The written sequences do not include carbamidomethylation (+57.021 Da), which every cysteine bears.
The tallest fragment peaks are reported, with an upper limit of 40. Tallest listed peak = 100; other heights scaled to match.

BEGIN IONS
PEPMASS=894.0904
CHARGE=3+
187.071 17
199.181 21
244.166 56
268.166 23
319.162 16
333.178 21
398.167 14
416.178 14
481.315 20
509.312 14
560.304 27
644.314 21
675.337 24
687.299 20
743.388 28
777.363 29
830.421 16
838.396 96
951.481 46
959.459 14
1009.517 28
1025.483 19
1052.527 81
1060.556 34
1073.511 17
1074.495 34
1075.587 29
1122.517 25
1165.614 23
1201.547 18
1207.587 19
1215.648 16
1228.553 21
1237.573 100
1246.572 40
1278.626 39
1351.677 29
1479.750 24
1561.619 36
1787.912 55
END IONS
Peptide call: GSAAEAAEGASAEVGAGELTIYDNLDAK
P(correct): 0.90
Modifications: none
Chemical formula: C112H178N30O46
Calculated monoisotopic mass: 2679.2511 Da
Cleavages seen: 11 of 27
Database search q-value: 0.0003
From protein: Threonine--tRNA ligase (thrS1, A0ABY3ZA50)
Residues: 162-189
Organism: Streptomyces rimosus
Stretches of unproven order: G1-E5, A6-E8, G9-V14, G15-A16, G17-E18, N24-L25, D26-K28
Fragment annotation: 333.18 is y3+, 560.30 is y5+, 675.34 is y6+, 838.40 is y7+, 951.48 is y8+, 1052.53 is y9+, 1165.61 is y10+, 1351.68 is y12+, 1479.75 is y14+, 416.18 is b5+, 687.30 is b8+, 1201.55 is b14+, 398.17 is b5-H2O+

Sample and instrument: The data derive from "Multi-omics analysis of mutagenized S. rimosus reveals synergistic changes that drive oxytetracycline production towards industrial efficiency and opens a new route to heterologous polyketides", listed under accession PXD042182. The sample analysed here came from Streptomyces rimosus subsp. rimosus. Conditions of this sample: material: cells. The proteins had been digested by trypsin. The instrument used was Q Exactive HF. Where isotope peaks gave a fragment's charge, it was converted to its singly charged m/z.